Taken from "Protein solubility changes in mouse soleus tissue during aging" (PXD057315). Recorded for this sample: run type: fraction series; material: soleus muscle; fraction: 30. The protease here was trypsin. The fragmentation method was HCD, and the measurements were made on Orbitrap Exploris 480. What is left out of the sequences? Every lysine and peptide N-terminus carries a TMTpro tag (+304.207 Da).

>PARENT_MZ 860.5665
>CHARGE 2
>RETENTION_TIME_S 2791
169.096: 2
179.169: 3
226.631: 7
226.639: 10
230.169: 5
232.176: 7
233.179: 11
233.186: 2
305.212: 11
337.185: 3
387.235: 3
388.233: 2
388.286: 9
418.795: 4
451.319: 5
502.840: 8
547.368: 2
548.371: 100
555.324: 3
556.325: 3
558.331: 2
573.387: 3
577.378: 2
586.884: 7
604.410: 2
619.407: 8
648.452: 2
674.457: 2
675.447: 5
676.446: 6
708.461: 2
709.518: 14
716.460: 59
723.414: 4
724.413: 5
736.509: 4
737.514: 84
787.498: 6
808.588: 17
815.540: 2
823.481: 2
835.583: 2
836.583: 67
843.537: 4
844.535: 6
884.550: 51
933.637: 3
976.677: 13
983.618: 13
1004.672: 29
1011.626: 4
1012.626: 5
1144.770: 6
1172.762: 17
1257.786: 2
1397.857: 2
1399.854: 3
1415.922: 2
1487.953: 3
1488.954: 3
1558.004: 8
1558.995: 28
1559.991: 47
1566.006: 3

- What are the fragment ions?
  {"451.319": "y1", "548.371": "y2", "619.407": "y3", "716.460": "y4", "787.498": "y5", "884.550": "y6", "983.618": "y7", "737.514": "b1", "836.583": "b2", "933.637": "b3", "1004.672": "b4", "502.840": "b4^2", "1172.762": "b6", "586.884": "b6^2", "709.518": "a1", "808.588": "a2", "976.677": "a4", "1144.770": "a6", "169.096": "internal PA", "337.185": "internal PAPA", "305.212": "tag ion"}

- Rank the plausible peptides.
  KVPAPAPK (99%)